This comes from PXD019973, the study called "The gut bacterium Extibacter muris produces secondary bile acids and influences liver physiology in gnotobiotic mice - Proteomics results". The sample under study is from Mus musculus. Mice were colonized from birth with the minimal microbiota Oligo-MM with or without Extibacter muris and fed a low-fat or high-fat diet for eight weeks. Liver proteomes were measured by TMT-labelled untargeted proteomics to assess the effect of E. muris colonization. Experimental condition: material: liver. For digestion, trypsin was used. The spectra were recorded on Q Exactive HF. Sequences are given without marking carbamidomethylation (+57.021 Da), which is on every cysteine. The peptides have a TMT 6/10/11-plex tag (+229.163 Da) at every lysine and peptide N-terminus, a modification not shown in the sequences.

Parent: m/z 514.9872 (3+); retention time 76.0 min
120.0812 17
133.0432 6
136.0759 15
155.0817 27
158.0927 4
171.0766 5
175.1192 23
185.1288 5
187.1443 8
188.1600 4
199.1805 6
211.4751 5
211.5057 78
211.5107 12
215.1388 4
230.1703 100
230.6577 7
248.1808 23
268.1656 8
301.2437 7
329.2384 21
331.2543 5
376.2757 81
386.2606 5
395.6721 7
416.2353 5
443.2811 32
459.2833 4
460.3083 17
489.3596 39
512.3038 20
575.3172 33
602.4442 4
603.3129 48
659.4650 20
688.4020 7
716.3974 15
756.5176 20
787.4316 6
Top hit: VNCLAPGLIK (very high, 99%)
Mods: only the fixed ones
Precursor mass error: +1.8 ppm
Intensity explained: 64%
Bond coverage: 9 of 9
Protein: Dehydrogenase/reductase SDR family member 4 (Dhrs4, Q99LB2)
Residues: 208-217
Species: Mus musculus
Order taken from the database: none
Fragment assignments: {"y1 +K": 376.2757, "y2 +I": 489.3596, "y3 +L": 602.4442, "y4 +G": 659.4650, "y5 +P": 756.5176, "b1 +V": 329.2384, "b2 +N": 443.2811, "b3 +C": 603.3129, "b4 +L": 716.3974, "b5 +A": 787.4316, "a1": 301.2437, "a3": 575.3172, "a4": 688.4020, "internal PG": 155.0817, "internal LA": 185.1288, "internal PGL": 268.1656, "imm. C(cam)": 133.0432, "intact tag": 230.1703}